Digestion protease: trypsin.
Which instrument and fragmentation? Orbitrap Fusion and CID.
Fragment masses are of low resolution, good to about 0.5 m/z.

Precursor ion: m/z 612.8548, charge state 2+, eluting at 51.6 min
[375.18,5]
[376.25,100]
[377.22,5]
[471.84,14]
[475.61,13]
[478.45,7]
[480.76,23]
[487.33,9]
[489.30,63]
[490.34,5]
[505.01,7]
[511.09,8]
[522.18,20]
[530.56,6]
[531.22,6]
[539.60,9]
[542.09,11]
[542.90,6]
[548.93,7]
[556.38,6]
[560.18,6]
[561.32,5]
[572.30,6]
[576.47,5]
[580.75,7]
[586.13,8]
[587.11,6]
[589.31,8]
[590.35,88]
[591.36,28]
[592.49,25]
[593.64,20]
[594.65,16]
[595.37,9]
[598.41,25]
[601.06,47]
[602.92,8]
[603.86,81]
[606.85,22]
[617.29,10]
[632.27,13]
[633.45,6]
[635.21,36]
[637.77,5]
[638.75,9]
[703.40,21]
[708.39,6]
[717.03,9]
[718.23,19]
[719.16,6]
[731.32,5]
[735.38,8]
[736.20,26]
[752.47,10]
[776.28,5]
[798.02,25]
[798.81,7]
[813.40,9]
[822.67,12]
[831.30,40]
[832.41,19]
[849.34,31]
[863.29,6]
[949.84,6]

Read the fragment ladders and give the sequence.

Precursor m/z = 612.8548, charge = 2+, neutral mass = 1223.695 Da.

The y-ion series, read from the C-terminus, with a start of 19.018 (water plus a proton):
y1 376.25: +357.23 = K(+229.16)
y2 489.30: +113.05 = L/I
y3 590.35: +101.05 = T
y4 703.40: +113.05 = L/I
y5 832.41: +129.01 = E
Last y ion to whole peptide (MH+): 392.29 = a stretch that the mass alone does not identify

b ladder from the N-terminus, baseline proton = 1.007:
b ion 522.18: +521.17 = a stretch that the mass alone does not identify
b ion 635.21: +113.03 = L/I
b ion 736.20: +100.99 = T
b ion 849.34: +113.14 = L/I
How far from the last b ion to MH+ minus water? 357.35 = K(+229.16)

The steps fix (392.29 Da)ELTLK(tmt), where a mass stands for residues that they leave open. L stands for leucine or isoleucine, which have the same mass.

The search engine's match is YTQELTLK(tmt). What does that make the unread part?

392.29 Da is YTQ, whose residues add up to 392.170.
Calculated mass 1223.696 Da; observed 1223.695 Da.

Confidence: confident, 99%
Fragment annotation: b3-H2O at 375.18; y1 at 376.25; y1 iso1 at 377.22; y6++ at 480.76; y2 at 489.30; y2 iso1 at 490.34; b4 at 522.18; y7++ at 531.22; y3-H2O at 572.30; y3 at 590.35; y3 iso1 at 591.36; prec-H2O++ at 603.86; b5-H2O at 617.29; b5 at 635.21; y4 at 703.40; b6-H2O at 718.23; b6 at 736.20; b7-H2O at 831.30; y5 at 832.41; b7 at 849.34